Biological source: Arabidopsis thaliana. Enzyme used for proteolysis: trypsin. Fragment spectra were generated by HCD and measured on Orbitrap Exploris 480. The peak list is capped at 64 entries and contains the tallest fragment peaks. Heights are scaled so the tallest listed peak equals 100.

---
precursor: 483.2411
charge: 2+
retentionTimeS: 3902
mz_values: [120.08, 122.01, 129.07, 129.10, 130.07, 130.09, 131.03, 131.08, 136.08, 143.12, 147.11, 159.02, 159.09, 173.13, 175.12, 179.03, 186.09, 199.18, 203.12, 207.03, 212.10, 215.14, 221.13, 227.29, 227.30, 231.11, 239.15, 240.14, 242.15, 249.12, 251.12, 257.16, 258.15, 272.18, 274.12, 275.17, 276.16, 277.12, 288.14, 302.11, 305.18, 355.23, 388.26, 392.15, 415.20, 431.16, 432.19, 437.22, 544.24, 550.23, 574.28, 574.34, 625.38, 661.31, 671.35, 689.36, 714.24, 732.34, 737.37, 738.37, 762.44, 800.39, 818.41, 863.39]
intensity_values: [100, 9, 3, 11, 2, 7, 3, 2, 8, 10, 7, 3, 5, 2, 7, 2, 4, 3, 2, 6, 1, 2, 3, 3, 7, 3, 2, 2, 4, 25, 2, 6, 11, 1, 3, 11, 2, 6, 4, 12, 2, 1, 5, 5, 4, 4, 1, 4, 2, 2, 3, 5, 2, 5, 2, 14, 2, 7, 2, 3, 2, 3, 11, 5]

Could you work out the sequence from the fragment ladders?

The precursor appears at m/z 483.2411 with charge 2+; its neutral mass is 964.468 Da.

Here is the y series, read from the C-terminus and starting from water plus a proton (19.018):
y1 147.11: +128.09 = K
y2 275.17: +128.06 = Q
y3 388.26: +113.09 = L/I
y4 574.34: +186.08 = W
y5 689.36: +115.02 = D
y6 818.41: +129.05 = E
From the last y ion to the whole peptide (MH+): 147.06 = F

Start at 1.007 (a proton) and follow the b series from the N-terminus:
b2 277.12: +276.11 = possibly E + F (order not shown)
b3 392.15: +115.03 = D

Assigned peptide FEDWIQK, theoretical mass 964.465 Da. These steps cannot tell L from I.

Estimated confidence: firm
Marked peaks:
m/z 120.08: imm(F)
m/z 129.10: y(1)-H2O
m/z 130.09: y(1)-NH3
m/z 147.11: y(1)
m/z 159.09: imm(W)
m/z 242.15: IQ internal
m/z 249.12: a(2)
m/z 257.16: y(2)-H2O
m/z 258.15: y(2)-NH3
m/z 274.12: DW-CO internal
m/z 275.17: y(2)
m/z 277.12: b(2)
m/z 302.11: DW internal
m/z 388.26: y(3)
m/z 392.15: b(3)
m/z 415.20: DWI internal
m/z 431.16: EDW internal
m/z 544.24: EDWI internal
m/z 574.34: y(4)
m/z 671.35: y(5)-H2O
m/z 689.36: y(5)
m/z 800.39: y(6)-H2O
m/z 818.41: y(6)